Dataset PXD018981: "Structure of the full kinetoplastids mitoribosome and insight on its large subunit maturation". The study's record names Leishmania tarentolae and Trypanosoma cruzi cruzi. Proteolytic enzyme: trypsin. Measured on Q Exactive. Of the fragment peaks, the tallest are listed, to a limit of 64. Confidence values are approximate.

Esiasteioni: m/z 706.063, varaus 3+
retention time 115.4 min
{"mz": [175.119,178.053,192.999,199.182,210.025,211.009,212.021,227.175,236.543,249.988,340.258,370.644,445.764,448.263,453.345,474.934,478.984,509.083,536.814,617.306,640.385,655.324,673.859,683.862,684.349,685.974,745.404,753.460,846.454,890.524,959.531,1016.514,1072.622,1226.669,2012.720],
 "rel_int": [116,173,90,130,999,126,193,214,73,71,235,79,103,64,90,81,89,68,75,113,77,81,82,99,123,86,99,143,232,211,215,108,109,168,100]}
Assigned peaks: 175.119 is y1; 445.764 is b8++; 640.385 is b6; 655.324 is y6; 673.859 is y12-NH3++; 753.460 is b7; 890.524 is b8; 1016.514 is y9; 1226.669 is y11
Ranked matches:
* RGEALLIHPLTLFATHGNR: fairly high, 90%
Calculated monoisotopic mass: 2115.1701 Da | Explained intensity: 21% | Backbone bonds with an ion: 6 of 18 | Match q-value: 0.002 | Precursor neutral mass: 2115.167 Da | Order not shown by the fragments: R1-L6, P9-L10, T11-F13, A14-N18
Further peaks fit a co-eluting peptide: LLLLLTKPVMDR, charge 2, m/z 706.44; its peaks: 227.175 is b2; 340.258 is b3; 453.345 is b4; 617.306 is y5; 745.404 is y6; 846.454 is y7; 959.531 is y8; 1072.622 is y9